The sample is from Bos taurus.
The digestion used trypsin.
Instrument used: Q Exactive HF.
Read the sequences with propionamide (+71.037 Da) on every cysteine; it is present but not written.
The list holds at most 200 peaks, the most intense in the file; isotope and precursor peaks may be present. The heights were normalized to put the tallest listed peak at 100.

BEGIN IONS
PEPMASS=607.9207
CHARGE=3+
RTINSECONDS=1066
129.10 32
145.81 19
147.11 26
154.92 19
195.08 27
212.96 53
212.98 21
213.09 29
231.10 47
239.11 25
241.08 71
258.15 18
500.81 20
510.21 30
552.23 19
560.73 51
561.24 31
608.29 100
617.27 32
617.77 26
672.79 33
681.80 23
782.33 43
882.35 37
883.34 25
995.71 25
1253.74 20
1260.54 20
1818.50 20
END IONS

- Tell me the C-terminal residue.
  Lysine, symbol K.

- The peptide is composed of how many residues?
  The peptide is 15 residues long.

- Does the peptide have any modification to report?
  Yep: oxidation on M12.

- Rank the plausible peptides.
  EESNEITHSQDM[+15.9949]EEK, high

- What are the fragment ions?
  y1-H2O at 129.10, y1 at 147.11, a2 at 231.10, int(TH) at 239.11, b2-H2O at 241.08, y2-H2O at 258.15, y8++ at 510.21, y4 at 552.23, y9++ at 560.73, y10++ at 617.27, y10++ iso1 at 617.77, y11-H2O++ at 672.79, y11++ at 681.80, y13++ at 782.33, y7 at 882.35